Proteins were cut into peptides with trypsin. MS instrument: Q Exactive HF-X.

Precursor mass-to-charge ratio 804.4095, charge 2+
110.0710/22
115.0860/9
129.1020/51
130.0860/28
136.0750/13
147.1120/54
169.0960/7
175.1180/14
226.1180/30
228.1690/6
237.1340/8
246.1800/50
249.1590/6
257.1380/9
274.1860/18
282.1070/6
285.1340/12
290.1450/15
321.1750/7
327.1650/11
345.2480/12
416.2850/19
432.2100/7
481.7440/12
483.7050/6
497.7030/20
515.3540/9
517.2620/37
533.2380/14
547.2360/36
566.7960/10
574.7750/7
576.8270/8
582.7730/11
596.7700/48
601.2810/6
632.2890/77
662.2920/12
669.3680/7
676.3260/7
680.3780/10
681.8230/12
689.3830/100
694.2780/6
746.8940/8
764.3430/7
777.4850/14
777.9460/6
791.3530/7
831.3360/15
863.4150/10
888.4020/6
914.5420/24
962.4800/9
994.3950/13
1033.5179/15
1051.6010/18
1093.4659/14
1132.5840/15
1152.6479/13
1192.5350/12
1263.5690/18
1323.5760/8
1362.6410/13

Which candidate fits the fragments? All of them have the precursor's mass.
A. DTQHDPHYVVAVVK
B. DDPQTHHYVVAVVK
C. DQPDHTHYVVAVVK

DDPQTHHYVVAVVK, choice B.

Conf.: confident
Matched peaks: 110.0710 [imm. H]; 129.1020 [y1-H2O]; 130.0860 [y1-NH3]; 136.0750 [imm. Y]; 147.1120 [y1]; 226.1180 [int. PQ]; 228.1690 [y2-H2O]; 246.1800 [y2]; 327.1650 [int. PQT]; 345.2480 [y3]; 416.2850 [y4]; 497.7030 [b8^2]; 515.3540 [y5]; 547.2360 [b9^2]; 576.8270 [y10^2]; 596.7700 [b10^2]; 601.2810 [int. PQTHH]; 632.2890 [b11^2]; 680.3780 [y12-H2O^2]; 681.8230 [b12^2]; 689.3830 [y12^2]; 694.2780 [b6]; 746.8940 [y13^2]; 764.3430 [int. PQTHHY]; 777.4850 [y7]; 831.3360 [b7]; 914.5420 [y8]; 994.3950 [b8]; 1051.6010 [y9]; 1093.4659 [b9]; 1152.6479 [y10]; 1192.5350 [b10]; 1263.5690 [b11]; 1362.6410 [b12]